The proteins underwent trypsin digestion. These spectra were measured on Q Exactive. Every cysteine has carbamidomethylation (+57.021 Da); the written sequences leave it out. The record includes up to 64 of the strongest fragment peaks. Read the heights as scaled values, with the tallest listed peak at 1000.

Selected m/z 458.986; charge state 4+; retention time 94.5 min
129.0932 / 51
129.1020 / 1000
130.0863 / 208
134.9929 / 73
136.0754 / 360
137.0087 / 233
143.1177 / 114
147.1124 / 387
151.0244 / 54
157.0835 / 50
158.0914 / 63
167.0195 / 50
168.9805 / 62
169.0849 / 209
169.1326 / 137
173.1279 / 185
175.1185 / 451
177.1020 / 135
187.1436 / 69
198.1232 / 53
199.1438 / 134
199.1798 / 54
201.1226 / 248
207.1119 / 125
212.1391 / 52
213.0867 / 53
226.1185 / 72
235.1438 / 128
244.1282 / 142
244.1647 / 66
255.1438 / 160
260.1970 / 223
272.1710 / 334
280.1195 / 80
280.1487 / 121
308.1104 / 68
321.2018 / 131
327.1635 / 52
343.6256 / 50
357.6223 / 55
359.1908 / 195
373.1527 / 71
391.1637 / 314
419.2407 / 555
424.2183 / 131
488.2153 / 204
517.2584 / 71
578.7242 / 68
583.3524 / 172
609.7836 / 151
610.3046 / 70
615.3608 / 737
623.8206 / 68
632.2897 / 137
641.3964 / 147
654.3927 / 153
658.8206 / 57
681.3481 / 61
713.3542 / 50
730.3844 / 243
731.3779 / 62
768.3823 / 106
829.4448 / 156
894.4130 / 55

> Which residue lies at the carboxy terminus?
Arginine, symbol R.

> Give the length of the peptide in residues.
It contains 16 residues.

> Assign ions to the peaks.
[(175.1185, "y1"), (272.1710, "y2"), (419.2407, "y3"), (615.3608, "y5"), (730.3844, "y6"), (829.4448, "y7"), (623.8206, "y11(2+)"), (391.1637, "b3"), (488.2153, "b4"), (609.7836, "b11(2+)"), (158.0914, "y1-NH3"), (255.1438, "y2-NH3"), (713.3542, "y6-NH3"), (212.1391, "b2-CH4SO"), (327.1635, "b3-CH4SO"), (373.1527, "b3-H2O"), (424.2183, "b4-CH4SO")]

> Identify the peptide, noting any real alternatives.
#1 KM[Oxidation]DPVSSDKVDPVFPR, 99%

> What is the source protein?
G protein-regulated inducer of neurite outgrowth 1 (GPRIN1, H9FPJ5, Macaca mulatta), residues 240 to 255.

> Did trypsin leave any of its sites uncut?
2 found, after K1 and K9.

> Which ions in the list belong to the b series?
b3, b4 and b11.